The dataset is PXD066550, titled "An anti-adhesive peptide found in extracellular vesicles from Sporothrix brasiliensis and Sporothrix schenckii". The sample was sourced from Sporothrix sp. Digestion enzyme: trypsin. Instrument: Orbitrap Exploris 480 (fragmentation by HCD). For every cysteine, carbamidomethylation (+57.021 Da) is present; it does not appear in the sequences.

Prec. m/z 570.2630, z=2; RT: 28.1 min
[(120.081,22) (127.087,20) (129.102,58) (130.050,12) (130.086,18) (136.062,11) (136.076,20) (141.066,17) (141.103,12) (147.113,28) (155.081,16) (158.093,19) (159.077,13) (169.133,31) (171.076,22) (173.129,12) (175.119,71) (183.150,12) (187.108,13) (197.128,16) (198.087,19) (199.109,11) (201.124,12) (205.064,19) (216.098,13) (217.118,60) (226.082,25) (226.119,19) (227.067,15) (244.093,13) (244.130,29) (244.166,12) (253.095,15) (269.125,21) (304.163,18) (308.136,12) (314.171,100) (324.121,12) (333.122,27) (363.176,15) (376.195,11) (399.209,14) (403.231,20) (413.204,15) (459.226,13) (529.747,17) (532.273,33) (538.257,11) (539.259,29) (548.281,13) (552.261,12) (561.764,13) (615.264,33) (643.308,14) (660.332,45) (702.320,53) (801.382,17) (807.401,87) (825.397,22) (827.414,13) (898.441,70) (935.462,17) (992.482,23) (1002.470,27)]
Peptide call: M[+15.9949]GQFQEVER
Est. probability: 99%
PTMs: oxidation on M1
Cleavages seen: 8 of 8
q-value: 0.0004
Order not fixed by the main ion series: none
Labelled peaks: 120.08 -> imm. F; 141.07 -> b2-CH4SO; 158.09 -> y1-NH3; 175.12 -> y1; 205.06 -> b2; 269.13 -> b3-CH4SO; 304.16 -> y2; 333.12 -> b3; 403.23 -> y3; 459.23 -> y7-H2O^2; 532.27 -> y4; 643.31 -> y5-NH3; 660.33 -> y5; 807.40 -> y6; 935.46 -> y7; 992.48 -> y8